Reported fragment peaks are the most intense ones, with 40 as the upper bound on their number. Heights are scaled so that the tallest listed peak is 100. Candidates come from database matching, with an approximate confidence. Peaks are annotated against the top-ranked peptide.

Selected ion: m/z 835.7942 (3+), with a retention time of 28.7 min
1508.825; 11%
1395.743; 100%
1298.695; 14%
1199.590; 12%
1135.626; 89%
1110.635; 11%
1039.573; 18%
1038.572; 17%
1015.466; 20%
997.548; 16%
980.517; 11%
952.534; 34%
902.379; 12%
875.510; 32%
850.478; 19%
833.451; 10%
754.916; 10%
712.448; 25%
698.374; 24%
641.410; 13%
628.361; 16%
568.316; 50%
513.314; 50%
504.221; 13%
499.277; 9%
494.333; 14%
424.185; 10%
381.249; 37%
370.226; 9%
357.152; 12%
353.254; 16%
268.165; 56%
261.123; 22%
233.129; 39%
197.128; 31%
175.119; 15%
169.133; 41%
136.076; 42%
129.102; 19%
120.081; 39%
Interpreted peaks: y1 +R 175.12, y5 513.31, y6 +K 641.41, y7 +A 712.45, y8 +Y 875.51, y9 +Y 1038.57, y10 +P 1135.63, y10²⁺ 568.32, y11 +Y 1298.70, y12 +P 1395.74, y12²⁺ 698.37, y13 +L 1508.83, y13²⁺ 754.92, b2 +PV 197.13, b3 +A 268.17, b4 +L 381.25, b5 +I 494.33, b8 +NNQ 850.48, b9 +F 997.55, b10 +L 1110.64, b8-NH3 833.45, b9-NH3 980.52, a2 169.13, a4 353.25, internal PY-CO 233.13, internal PY 261.12, internal NNQ 357.15, internal YPY 424.19, internal NNQF 504.22, F immonium 120.08, Y immonium 136.08, y9 M+1 1039.57
Candidate: PVALINNQFLPYPYYAKPAAVR (prob. 0.99)
Mods: none; Theoretical neutral mass: 2504.3580 Da; Intensity explained: 87%; Bond coverage: 15 of 21; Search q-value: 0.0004; From protein: Kappa-casein (CSN3, P02668); Protein positions: 68-89; Species: Bos taurus; Measured neutral mass: 2504.361 Da; Stretches of unproven order: P1-V2, N6-Q8, P18-V21

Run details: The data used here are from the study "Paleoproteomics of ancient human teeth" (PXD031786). Taxonomy: Homo sapiens. Proteins briefly migrated on SDS-PAGE, excised as a single band, cysteines alkylated, trypsin digested; label-free shotgun LC-MS/MS on an Orbitrap Exploris 480. Experimental condition: material: ancient tooth. Digested with trypsin. The peptides were measured on Orbitrap Exploris 480.